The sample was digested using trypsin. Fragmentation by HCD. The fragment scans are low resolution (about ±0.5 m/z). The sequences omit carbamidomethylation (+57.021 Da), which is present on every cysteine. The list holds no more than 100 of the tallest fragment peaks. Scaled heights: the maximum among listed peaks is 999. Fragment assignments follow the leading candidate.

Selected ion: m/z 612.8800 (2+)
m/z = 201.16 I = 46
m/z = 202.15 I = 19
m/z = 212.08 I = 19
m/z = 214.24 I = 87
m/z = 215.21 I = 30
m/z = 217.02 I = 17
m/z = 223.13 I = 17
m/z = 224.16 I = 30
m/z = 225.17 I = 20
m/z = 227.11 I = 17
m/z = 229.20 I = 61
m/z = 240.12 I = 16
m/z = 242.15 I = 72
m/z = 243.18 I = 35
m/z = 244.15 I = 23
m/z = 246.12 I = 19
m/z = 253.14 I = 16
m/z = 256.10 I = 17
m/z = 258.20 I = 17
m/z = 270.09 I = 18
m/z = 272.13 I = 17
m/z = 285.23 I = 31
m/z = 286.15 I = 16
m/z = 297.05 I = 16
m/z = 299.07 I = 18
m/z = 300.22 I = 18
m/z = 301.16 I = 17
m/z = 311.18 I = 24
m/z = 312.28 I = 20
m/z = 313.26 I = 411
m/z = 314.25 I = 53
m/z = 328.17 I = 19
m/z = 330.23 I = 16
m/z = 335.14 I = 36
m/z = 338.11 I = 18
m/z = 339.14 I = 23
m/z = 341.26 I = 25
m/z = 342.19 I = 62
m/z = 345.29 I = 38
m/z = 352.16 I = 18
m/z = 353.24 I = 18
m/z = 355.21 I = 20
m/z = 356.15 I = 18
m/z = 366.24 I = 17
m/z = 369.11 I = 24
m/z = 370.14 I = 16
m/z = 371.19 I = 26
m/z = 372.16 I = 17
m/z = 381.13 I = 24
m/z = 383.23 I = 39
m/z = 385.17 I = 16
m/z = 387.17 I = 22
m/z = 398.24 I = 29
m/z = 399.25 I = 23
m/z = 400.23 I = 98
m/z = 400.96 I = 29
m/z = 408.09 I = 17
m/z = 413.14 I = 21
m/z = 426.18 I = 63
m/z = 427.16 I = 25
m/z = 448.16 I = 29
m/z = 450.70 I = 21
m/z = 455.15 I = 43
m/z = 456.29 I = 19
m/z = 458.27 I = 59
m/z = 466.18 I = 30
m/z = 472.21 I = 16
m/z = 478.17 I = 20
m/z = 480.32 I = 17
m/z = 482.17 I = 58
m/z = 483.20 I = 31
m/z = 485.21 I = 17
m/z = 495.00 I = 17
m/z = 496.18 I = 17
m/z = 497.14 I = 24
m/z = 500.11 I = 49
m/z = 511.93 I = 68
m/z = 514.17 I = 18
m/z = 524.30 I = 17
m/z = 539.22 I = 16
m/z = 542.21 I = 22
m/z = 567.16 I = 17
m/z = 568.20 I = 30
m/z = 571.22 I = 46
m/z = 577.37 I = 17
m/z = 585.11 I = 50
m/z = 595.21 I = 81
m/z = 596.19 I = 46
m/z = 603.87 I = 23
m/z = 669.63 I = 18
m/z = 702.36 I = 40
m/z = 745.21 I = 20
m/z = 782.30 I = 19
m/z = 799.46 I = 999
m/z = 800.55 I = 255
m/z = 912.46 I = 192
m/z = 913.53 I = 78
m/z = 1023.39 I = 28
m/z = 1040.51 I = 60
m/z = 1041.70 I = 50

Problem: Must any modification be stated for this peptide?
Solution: No modifications to list.

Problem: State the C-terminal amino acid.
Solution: Residue: arginine (R).

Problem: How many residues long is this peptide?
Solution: 11 residues long.

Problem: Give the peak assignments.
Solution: 313.26 = b(3), 345.29 = y(3), 398.24 = a(4), 400.23 = y(7) 2+, 426.18 = b(4), 427.16 = b(4) M+1, 458.27 = y(4), 702.36 = y(6), 799.46 = y(7), 800.55 = y(7) M+1, 912.46 = y(8), 913.53 = y(8) M+1, 1040.51 = y(9), 1041.70 = y(9) M+1

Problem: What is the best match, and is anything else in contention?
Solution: ALQLPMIIVAR (confidence 0.99)